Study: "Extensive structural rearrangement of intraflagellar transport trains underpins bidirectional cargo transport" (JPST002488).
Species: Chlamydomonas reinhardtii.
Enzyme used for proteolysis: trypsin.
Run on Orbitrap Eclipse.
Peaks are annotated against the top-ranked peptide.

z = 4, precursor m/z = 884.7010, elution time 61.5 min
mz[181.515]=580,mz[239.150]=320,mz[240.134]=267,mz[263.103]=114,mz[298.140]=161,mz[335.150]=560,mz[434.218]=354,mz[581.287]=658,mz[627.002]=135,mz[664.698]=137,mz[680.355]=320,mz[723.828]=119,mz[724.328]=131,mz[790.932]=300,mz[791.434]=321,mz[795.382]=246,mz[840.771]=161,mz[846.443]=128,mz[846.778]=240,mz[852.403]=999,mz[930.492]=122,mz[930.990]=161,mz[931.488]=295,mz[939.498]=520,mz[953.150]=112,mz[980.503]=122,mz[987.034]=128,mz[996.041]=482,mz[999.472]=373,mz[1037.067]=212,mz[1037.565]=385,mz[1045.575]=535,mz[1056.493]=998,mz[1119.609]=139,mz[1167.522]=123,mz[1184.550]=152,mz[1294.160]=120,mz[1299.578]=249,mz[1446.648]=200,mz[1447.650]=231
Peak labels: b2-18 (239.150), b2-17 (240.134), internal FD (263.103), internal PAE (298.140), y2 (335.150), y3 (434.218), y4 (581.287), y5 (680.355), y12^2 (723.828), y12^2 iso1 (724.328), b15^2 (790.932), b15^2 iso1 (791.434), y6 (795.382), b24^3 (846.443), b24^3 iso1 (846.778), y7 (852.403), b18-18^2 (930.492), b18-17^2 (930.990), b18-17^2 iso1 (931.488), b18^2 (939.498), b19-18^2 (987.034), b19^2 (996.041), y8 (999.472), b20-17^2 (1037.067), b20-17^2 iso1 (1037.565), b20^2 (1045.575), y9 (1056.493), y10-17 (1167.522), y10 (1184.550), y11 (1299.578), y12 (1446.648), y12 iso1 (1447.650)
Interpretation: QKPLAAILGC(+57.02)ADSRVPAEIVFDQGFGDVFVC(+57.02)R
Certainty: probable
Close rivals: none in contention
Theoretical neutral mass: 3534.7752 Da
Error: -0.1 ppm
Intensity explained: 87%
Backbone bonds with an ion: 14 of 31
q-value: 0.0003
Source protein: Carbonic anhydrase (Cah6, Q6S7R9)
Taxon: Chlamydomonas reinhardtii
Measured neutral mass: 3534.775 Da